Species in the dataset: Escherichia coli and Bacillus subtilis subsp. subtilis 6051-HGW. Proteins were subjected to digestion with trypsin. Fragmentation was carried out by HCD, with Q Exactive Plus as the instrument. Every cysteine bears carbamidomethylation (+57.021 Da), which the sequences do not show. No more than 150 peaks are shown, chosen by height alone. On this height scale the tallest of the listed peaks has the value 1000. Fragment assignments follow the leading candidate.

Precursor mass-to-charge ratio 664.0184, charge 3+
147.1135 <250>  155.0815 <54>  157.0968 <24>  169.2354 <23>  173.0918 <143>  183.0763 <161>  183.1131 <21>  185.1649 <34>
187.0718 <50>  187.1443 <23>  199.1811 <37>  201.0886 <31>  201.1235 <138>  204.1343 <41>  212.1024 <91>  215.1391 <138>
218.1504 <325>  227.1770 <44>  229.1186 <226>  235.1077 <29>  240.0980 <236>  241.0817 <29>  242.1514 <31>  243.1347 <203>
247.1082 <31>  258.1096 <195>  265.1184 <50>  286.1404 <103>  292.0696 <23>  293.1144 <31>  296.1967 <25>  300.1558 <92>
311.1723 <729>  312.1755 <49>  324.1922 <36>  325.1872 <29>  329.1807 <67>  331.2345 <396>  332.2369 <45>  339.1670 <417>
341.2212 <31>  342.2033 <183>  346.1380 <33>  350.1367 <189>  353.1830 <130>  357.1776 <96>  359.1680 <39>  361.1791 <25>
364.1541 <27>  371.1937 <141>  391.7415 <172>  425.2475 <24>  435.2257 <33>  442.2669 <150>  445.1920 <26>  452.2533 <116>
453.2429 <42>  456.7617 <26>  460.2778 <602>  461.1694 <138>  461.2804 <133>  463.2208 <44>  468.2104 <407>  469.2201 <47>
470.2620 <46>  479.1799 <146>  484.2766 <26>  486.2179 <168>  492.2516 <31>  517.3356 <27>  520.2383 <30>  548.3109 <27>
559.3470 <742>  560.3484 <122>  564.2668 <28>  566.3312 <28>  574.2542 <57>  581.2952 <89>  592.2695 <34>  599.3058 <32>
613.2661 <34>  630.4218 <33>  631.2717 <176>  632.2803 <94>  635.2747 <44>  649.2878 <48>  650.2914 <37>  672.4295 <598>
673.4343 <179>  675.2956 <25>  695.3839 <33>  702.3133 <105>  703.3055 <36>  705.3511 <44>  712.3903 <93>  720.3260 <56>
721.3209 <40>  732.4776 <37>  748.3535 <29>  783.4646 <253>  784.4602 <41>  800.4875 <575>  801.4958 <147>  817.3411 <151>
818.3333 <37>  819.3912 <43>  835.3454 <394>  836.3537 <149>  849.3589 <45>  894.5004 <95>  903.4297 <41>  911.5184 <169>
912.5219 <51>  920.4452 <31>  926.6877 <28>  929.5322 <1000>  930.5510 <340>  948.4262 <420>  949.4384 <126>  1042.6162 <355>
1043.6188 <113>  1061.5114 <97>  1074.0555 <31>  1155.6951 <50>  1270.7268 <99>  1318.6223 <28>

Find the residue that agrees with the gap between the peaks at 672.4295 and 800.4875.
Spacing 128.0580 -> glutamine (Q), residue mass 128.0586.

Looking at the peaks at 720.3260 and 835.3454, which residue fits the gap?
Spacing 115.0194 -> aspartate (D), residue mass 115.0269.

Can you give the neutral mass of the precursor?
In daltons, 1989.033, from (m/z − 1.00728) × 3.

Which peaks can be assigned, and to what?
y1 at 147.1135; y2 at 218.1504; y3 at 331.2345; y4 at 460.2778; y5 at 559.3470; y6 at 672.4295; y7 at 800.4875; y8 at 929.5322; y9 at 1042.6162; y10 at 1155.6951; y11 at 1270.7268; b2 at 201.0886; b3 at 258.1096; b4 at 357.1776; b5 at 486.2179; b6 at 649.2878; b7 at 720.3260; b8 at 835.3454; b9 at 948.4262; b10 at 1061.5114; b12 at 1318.6223; y2-17 at 201.1235; y4-18 at 442.2669; y7-17 at 783.4646; y7-18^2+ at 391.7415; y8-18 at 911.5184; y8-17^2+ at 456.7617; b2-18 at 183.0763; b3-18 at 240.0980; b4-18 at 339.1670; b5-18 at 468.2104; b6-18 at 631.2717; b7-18 at 702.3133; b8-18 at 817.3411; a2 at 173.0918; a4 at 329.1807; int GV at 157.0968; int AD at 187.0718; int LI-28 at 199.1811; int IE-28 at 215.1391; int LI at 227.1770; int VE at 229.1186; int YA at 235.1077; int QL at 242.1514; int IE at 243.1347; int EY-28 at 265.1184; int GVE at 286.1404; int EY at 293.1144; int ADL at 300.1558; int QLV at 341.2212; int DLI at 342.2033; int EYA-18 at 346.1380; int YAD at 350.1367; int IEQ-18 at 353.1830; int EYA at 364.1541; int IEQ at 371.1937; int VEYA at 463.2208; int EQLV at 470.2620; int EYAD at 479.1799; int LIEQ at 484.2766; y3 isotope at 332.2369; y4 isotope at 461.2804; y5 isotope at 560.3484; b6-18 isotope at 632.2803; b6 isotope at 650.2914; y6 isotope at 673.4343; y7 isotope at 801.4958; b8 isotope at 836.3537; y8-18 isotope at 912.5219; y9 isotope at 1043.6188

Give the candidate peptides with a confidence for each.
EAGVEYADLIEQLVELAK
Assignment confidence: 99%

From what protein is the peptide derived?
D-alanine--D-alanine ligase (ddl, P96612, Bacillus subtilis), residues 324 to 341; the same sequence is also encoded elsewhere (other genes: 1).

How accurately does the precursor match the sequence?
The calculated m/z is 664.0175, so the error is +1.4 ppm.

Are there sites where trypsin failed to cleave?
Zero.

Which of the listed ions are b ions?
b2, b3, b4, b5, b6, b7, b8, b9, b10 and b12.